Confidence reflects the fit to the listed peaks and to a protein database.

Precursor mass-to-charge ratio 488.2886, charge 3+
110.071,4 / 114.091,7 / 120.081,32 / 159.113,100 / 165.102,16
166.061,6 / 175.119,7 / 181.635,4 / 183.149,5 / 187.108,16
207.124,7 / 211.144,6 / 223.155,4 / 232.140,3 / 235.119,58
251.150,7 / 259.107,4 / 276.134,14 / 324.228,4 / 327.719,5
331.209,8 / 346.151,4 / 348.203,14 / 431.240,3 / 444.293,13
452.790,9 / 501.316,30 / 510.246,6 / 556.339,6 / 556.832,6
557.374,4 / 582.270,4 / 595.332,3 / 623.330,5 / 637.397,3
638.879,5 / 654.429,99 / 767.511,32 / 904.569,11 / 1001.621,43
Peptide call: SVFQPHLPIIVGR
Probability: 0.99
Mods: none | Calculated mass: 1461.8456 Da | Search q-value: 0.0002 | Observed mass: 1461.844 Da | Residues whose order the peaks leave open: S1-V2, F3-Q4
Fragment assignments: a2 (159.113) | y6 (654.429) | int. PH (235.119) | y9 (1001.621) | y7 (767.511) | immonium F (120.081) | y9 2+ (501.316) | b2 (187.108) | int. PHL (348.203) | int. FQ (276.134) | y4 (444.293) | y8 (904.569) | y8 2+ (452.790) | y3 (331.209) | int. PH-CO (207.124) | y1 (175.119) | int. HL (251.150) | y10-NH3 2+ (556.832) | int. FQPH (510.246) | int. LP (211.144) | y11 2+ (638.879) | y6 2+ (327.719) | int. LP-CO (183.149) | y5 (557.374) | int. HL-CO (223.155) | immonium H (110.071) | int. LPI (324.228) | y2 (232.140) | y6-NH3 (637.397)

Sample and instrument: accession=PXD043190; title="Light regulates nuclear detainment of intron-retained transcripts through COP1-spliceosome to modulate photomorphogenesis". Sampled organism(s): Arabidopsis thaliana. Recorded for this sample: genotype: DCS3 overexpression (HA tag); treatment: immunoprecipitation bait DCS3 (HA tag). Peptides were produced with trypsin as the protease. Fragmentation: HCD; instrument: Orbitrap Fusion.